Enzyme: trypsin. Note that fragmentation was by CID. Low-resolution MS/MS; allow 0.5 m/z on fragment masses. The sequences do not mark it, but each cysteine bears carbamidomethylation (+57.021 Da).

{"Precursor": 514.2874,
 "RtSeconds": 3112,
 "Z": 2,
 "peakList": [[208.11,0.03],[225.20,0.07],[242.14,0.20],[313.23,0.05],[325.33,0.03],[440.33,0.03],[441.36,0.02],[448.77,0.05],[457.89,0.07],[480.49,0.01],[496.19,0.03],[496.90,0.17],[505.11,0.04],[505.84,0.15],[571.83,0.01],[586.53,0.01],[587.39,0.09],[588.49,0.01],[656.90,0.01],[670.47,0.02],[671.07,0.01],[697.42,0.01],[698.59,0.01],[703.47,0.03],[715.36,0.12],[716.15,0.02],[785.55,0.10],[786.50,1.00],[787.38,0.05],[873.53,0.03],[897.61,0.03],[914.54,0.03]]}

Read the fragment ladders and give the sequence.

For precursor m/z 514.2874 and charge 2+: neutral mass 1026.560 Da.

Reading the y ions from the C-terminus, with water plus a proton (19.018) as the start:
y ion 325.33: +306.31 = an unresolved gap
y ion 440.33: +115.00 = D
y ion 587.39: +147.06 = F
y ion 715.36: +127.97 = K/Q
y ion 786.50: +71.14 = A
y ion 914.54: +128.04 = K/Q
Difference between MH+ and the last y ion: 113.03 = L/I

b-ion series, N-terminus onward, starting at 1.007 (a proton):
b2 242.14: +241.13 = maybe K/Q + L/I; order not shown
b3 313.23: +71.09 = A
b4 441.36: +128.13 = K/Q
b6 703.47: +262.11 = maybe D + F, or D + M(+15.99), or M + M, or V + Y; order not shown
b8 873.53: +170.06 = maybe A + V, or G + L/I; order not shown
End of the b ladder to MH+ - H2O: 136.03 = an unresolved gap

These singly charged ions give only part of the sequence: L(K/Q)A(K/Q)FD<gap 170.06><gap 136.03>. L stands for leucine or isoleucine, which have the same mass.

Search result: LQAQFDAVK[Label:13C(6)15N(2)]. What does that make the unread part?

The gap of 170.06 is AV, calculated 170.106.
The gap of 136.03 is K[Label:13C(6)15N(2)], calculated 136.109.
The whole peptide comes to 1026.559 Da, against 1026.560 measured.

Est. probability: 0.99
What each peak is: 225.20: b2-NH3, 242.14: b2, 313.23: b3, 325.33: y3, 440.33: y4, 441.36: b4, 448.77: y8-H2O(2+), 457.89: y8(2+), 587.39: y5, 697.42: y6-H2O, 703.47: b6, 715.36: y6, 786.50: y7, 787.38: y7 13C, 873.53: b8, 897.61: y8-NH3, 914.54: y8